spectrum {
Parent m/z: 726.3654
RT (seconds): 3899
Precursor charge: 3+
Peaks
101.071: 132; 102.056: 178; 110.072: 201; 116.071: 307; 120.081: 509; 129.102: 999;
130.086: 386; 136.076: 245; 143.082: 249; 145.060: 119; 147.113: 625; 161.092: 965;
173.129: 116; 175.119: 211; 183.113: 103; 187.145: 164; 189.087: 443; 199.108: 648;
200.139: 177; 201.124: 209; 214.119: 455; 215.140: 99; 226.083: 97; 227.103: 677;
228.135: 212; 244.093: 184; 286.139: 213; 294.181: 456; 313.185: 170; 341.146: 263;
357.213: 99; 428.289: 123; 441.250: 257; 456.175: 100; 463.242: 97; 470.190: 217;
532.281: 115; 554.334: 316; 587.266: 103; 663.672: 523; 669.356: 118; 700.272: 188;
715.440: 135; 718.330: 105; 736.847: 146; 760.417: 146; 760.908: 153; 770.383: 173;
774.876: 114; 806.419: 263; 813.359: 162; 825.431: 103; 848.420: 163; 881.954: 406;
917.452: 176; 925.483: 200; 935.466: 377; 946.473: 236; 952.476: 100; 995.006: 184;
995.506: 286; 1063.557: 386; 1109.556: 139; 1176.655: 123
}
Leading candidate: TSPENETELIKEHDLFFK, 0.99
PTMs: none
Monoisotopic mass: 2176.0688 Da
Precursor mass error: +2.5 ppm
Matched intensity: 66%
Bond coverage: 12 of 17
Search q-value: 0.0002
Protein match: Phospholipid-transporting ATPase IF (ATP11B, Q9Y2G3)
Protein positions: 473-490
Residues the ladder does not order: T1-S2, N5-E6, T7-I10
Marked peaks:
147.113,y1
294.181,y2
441.250,y3
554.334,y4
669.356,y5
806.419,y6
935.466,y7
1063.557,y8
532.281,y8^2
760.417,y12^2
881.954,y14^2
946.473,y15^2
995.006,y16^2
663.672,y16^3
189.087,b2
286.139,b3
129.102,y1-H2O
130.086,y1-NH3
917.452,y7-H2O
161.092,a2
199.108,int. PE-CO
226.083,int. EN-H2O
227.103,int. PE
244.093,int. EN
341.146,int. PEN
470.190,int. PENE
102.056,immonium E
110.072,immonium H
120.081,immonium F
995.506,y16^2+i

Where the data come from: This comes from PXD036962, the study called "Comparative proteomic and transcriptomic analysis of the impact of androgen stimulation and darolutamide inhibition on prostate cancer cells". Species: Homo sapiens. Experimental condition: strain: VCaP; material: prostate cancer cell line. Peptides were generated by digestion with trypsin. Instrument = Q Exactive Plus; fragmentation = HCD.